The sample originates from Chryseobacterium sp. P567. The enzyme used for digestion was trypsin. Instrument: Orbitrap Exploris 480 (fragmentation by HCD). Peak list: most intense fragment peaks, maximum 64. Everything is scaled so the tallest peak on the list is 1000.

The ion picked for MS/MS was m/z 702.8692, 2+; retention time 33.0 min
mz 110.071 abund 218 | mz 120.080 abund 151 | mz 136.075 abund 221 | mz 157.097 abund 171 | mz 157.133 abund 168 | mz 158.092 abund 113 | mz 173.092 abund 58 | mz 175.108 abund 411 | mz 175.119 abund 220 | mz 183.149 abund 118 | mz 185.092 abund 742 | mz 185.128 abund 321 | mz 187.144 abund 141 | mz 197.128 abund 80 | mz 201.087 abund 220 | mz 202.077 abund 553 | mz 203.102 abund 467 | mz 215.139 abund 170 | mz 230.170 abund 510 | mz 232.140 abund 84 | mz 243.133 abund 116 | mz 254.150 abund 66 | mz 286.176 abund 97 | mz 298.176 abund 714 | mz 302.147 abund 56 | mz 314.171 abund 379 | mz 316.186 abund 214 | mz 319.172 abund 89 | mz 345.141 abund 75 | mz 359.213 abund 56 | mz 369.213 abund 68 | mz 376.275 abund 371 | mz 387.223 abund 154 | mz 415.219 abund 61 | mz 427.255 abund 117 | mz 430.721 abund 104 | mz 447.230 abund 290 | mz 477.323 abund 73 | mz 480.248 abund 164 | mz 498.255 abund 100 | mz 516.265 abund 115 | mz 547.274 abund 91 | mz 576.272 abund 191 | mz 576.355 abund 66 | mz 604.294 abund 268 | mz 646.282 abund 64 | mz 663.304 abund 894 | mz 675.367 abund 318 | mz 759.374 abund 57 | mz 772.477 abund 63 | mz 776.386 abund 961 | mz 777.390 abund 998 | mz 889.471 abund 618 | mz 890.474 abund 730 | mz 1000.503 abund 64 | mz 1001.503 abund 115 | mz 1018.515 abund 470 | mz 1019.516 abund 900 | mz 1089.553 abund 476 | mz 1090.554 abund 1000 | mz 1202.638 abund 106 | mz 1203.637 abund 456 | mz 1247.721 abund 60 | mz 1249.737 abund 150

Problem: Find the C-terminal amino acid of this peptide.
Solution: It is arginine (R).

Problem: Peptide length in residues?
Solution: A total of 13 residues.

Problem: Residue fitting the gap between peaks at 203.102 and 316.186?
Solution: The two peaks differ by 113.084; this matches leucine or isoleucine (L/I), residue mass 113.084.

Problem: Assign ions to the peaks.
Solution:
| m/z | ion |
|---|---|
| 157.133 | internal-LA-28 |
| 158.092 | y1-17 |
| 173.092 | internal-AE-28 |
| 175.108 | a2 |
| 175.119 | y1 |
| 185.092 | b2-18 |
| 185.128 | internal-LA |
| 187.144 | internal-TL-28 |
| 197.128 | internal-TL-18 |
| 201.087 | internal-AE |
| 203.102 | b2 |
| 215.139 | internal-TL |
| 232.140 | y2 |
| 243.133 | internal-EI |
| 286.176 | internal-TLA |
| 298.176 | b3-18 |
| 302.147 | y3-17 |
| 314.171 | internal-LAE |
| 316.186 | b3 |
| 319.172 | y3 |
| 345.141 | internal-SEQ |
| 369.213 | b4-18 |
| 387.223 | b4 |
| 415.219 | internal-TLAE |
| 427.255 | internal-LAEI |
| 447.230 | y4 |
| 498.255 | b5-18 |
| 516.265 | b5 |
| 576.272 | y5 |
| 646.282 | y6-17 |
| 663.304 | y6 |
| 776.386 | y7 |
| 889.471 | y8 |
| 1000.503 | y9-18 |
| 1018.515 | y9 |
| 1089.553 | y10 |
| 1202.638 | y11 |

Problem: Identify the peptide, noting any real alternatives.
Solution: TTLAEIISEQSGR
Match confidence: almost certain
Runners-up: n/a

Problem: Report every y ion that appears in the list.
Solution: y1, y2, y3, y4, y5, y6, y7, y8, y9, y10 and y11.